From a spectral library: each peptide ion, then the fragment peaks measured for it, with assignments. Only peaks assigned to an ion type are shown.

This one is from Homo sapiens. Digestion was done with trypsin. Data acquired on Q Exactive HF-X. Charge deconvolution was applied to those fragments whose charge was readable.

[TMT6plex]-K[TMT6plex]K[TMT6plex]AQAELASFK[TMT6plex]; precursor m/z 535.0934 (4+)
101.071	21	immonium Q
102.055	20	immonium E
120.081	94	immonium F
230.171	385	whole tag
299.172	85	y9++++
376.276	332	y1
523.346	152	y2
610.377	225	y3
681.415	140	y4
794.500	34	y5
987.730	20	a3
1015.725	44	b3
1115.789	114	a4
1143.784	254	b4
1186.825	174	a5
1214.821	203	b5
1315.869	425	a6
1343.864	999	b6
1428.953	130	a7
1456.947	315	b7
1527.986	94	b8
1597.008	37	b9-H2O
Assignment confidence: 99%

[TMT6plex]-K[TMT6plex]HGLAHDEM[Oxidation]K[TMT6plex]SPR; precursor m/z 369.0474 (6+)
102.055	120	immonium E
110.072	999	immonium H
112.087	32	immonium R-NH3
158.093	33	y1-NH3
175.120	272	y1
230.171	728	whole tag
242.168	62	b2+++
255.146	75	y2-NH3
272.173	148	y2
358.735	120	y4++
359.205	85	y3
559.435	327	a1
587.430	238	b1
696.494	110	a2
724.489	98	b2
781.509	327	b3
799.501	176	y5-CH4SO
866.600	285	a4
894.594	247	b4
928.544	141	y6-CH4SO
937.637	94	a5
965.633	399	b5
1043.572	202	y7-CH4SO
1074.697	611	a6
1102.692	136	b6
1107.571	34	y7
1180.631	174	y8-CH4SO
1217.719	293	b7
1251.668	79	y9-CH4SO
Assignment confidence: 99%

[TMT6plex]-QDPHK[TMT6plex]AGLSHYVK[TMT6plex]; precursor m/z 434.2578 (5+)
110.072	817	immonium H
136.076	473	immonium Y
230.171	737	whole tag
330.235	65	a1
376.277	637	y1
473.257	999	b2
475.346	477	y2
638.410	250	y3
720.438	67	int. PHK[TMT6plex]AG
775.470	64	y4
1103.644	51	y8
1192.687	56	b7
1597.963	86	y10
Assignment confidence: 99%

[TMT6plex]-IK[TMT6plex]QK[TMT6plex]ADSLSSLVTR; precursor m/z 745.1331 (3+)
101.071	31	immonium Q
112.087	25	immonium R-NH3
158.093	35	y1-NH3
175.119	208	y1
230.171	430	whole tag
259.141	31	y2-NH3
276.167	23	y2
315.260	29	a1
343.255	43	b1
862.502	135	y8
1048.565	23	y10
1157.836	21	a4
1185.833	20	b4
1371.896	158	b6
1458.925	25	b7
1659.044	45	b9
1718.087	29	a10
1728.067	83	b10-H2O
1746.078	118	b10
1831.167	34	a11
1841.150	35	b11-H2O
1859.162	72	b11
1891.142	42	y13
1958.233	18	b12
2233.392	999	precursor
Assignment confidence: 99%

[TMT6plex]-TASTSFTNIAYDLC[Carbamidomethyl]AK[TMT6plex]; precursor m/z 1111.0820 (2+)
120.081	40	immonium F
136.076	72	immonium Y
216.098	30	int. TN
230.171	999	whole tag
303.224	110	a1
331.219	296	b1
350.136	30	int. AYD
374.261	82	a2
376.277	405	y1
402.256	249	b2
447.314	253	y2
461.293	47	a3
489.288	215	b3
562.341	68	a4
572.325	45	b4-H2O
590.336	172	b4
607.345	245	y3
649.373	49	a5
659.357	65	b5-H2O
677.368	219	b5
720.429	421	y4
796.443	83	a6
806.426	56	b6-H2O
824.438	141	b6
835.456	153	y5
925.485	141	b7
998.520	180	y6
1011.534	43	a8
1021.515	86	b8-H2O
1039.528	338	b8
1069.557	250	y7
1124.619	44	a9
1152.612	174	b9
1182.642	62	y8
1223.650	122	b10
1296.685	66	y9
1386.714	29	b11
1397.733	63	y10
1501.740	108	b12
1544.800	34	y11
1631.830	33	y12
2221.158	419	precursor
Assignment confidence: 99%